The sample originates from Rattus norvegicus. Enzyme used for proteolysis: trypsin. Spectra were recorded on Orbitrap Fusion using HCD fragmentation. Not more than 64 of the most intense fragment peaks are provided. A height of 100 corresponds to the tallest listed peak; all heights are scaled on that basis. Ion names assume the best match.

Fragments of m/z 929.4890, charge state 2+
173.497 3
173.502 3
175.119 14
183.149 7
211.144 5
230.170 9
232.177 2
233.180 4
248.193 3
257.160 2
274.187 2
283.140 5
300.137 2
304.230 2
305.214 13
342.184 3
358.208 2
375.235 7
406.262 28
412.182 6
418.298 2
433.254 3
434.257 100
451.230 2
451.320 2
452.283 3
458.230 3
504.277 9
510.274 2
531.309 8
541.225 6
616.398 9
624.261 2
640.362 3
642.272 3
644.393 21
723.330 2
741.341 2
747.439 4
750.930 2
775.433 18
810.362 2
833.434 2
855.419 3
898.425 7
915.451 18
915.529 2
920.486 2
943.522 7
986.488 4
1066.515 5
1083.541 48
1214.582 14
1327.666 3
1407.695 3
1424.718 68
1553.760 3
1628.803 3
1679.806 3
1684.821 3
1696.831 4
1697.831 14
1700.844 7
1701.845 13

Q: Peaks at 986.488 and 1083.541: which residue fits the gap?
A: gap=97.053; residue=proline (P); residue mass=97.053

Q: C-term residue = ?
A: R, arginine.

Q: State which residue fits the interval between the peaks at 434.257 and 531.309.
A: gap=97.052; residue=proline (P); residue mass=97.053

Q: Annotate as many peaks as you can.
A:
- 175.12: y1
- 274.19: y2
- 375.24: y3
- 504.28: y4
- 915.45: y8
- 458.23: y8++
- 986.49: y9
- 1083.54: y10
- 1214.58: y11
- 1327.67: y12
- 1424.72: y13
- 434.26: b1
- 531.31: b2
- 644.39: b3
- 775.43: b4
- 943.52: b6
- 257.16: y2-NH3
- 358.21: y3-NH3
- 898.43: y8-NH3
- 1066.52: y10-NH3
- 1407.70: y13-NH3
- 406.26: a1
- 616.40: a3
- 747.44: a4
- 915.53: a6
- 920.49: prec-H2O++
- 183.15: int(PI-CO)
- 211.14: int(PI)
- 283.14: int(PGQ)
- 300.14: int(MPA)
- 342.18: int(PIM)
- 412.18: int(PGQE)
- 451.23: int(PAPGQ)
- 510.27: int(PIMPA)
- 541.23: int(PGQEE)
- 642.27: int(PGQEET)
- 305.21: whole tag

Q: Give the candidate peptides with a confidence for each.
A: [TMTpro]-EPIMPAPGQEETVR
Conf.: 99%

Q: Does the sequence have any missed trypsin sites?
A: None were missed.

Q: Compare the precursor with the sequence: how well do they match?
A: The error is +0.4 ppm relative to the theoretical m/z of 929.4886.

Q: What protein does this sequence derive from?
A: Lipoma-preferred partner homolog (Lpp, Q5XI07), residues 561 to 574.